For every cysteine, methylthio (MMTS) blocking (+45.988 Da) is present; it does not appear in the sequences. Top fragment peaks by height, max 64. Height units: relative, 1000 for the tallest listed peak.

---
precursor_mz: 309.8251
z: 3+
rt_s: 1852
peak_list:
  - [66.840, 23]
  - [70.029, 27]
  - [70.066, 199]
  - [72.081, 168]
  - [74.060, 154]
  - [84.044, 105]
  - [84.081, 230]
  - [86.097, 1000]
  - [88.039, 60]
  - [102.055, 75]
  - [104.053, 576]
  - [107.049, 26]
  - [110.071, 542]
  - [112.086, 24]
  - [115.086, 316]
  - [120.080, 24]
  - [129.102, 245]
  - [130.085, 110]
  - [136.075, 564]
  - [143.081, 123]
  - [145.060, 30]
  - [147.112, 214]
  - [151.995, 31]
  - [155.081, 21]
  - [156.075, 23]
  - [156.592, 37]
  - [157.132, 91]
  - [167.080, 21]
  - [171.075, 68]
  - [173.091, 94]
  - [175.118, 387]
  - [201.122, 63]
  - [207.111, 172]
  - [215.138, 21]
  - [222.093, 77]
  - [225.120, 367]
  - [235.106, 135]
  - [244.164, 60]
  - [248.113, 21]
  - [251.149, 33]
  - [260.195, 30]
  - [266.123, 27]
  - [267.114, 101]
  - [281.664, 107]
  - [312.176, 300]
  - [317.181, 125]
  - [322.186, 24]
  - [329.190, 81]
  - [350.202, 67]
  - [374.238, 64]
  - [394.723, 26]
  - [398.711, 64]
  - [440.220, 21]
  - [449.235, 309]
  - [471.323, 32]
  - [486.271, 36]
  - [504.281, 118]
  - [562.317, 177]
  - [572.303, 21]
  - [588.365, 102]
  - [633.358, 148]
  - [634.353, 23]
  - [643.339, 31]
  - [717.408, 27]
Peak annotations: 175.118 [y_1]; 312.176 [y_2]; 156.592 [y_2^2]; 449.235 [y_3]; 225.120 [y_3^2]; 562.317 [y_4]; 281.664 [y_4^2]; 633.358 [y_5]; 317.181 [y_5^2]; 398.711 [y_6^2]; 267.114 [a_2]; 207.111 [internal-YA-CO]; 235.106 [internal-YA]; 251.149 [internal-LH]; 322.186 [internal-ALH]; 86.097 [imm. L/I]; 104.053 [imm. M]; 110.071 [imm. H]; 112.086 [imm. R-NH3]; 136.075 [imm. Y]
Proposed peptides:
- MYALHHR [high]
Mass error: -1.1 ppm; Intensity explained: 60%; Bonds covered: 6 of 6; Source protein: Sphingosine-1-phosphate lyase (DPL1, Q05567); Location: 248-254; Protein's organism: Saccharomyces cerevisiae; Neutral mass: 926.453 Da; Residues the ladder does not order: none

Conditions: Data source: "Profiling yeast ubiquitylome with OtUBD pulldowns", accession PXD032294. Source species: Saccharomyces cerevisiae. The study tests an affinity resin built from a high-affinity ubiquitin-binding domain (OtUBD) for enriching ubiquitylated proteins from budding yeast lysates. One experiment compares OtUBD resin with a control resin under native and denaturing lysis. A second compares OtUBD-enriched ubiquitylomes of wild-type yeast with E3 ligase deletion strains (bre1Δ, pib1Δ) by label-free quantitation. The sample: material: whole cell lysate, affinity pulldown eluate; medium: YPD; time: mid-exponential phase. The proteins underwent trypsin digestion. Instrument for these spectra: Q Exactive.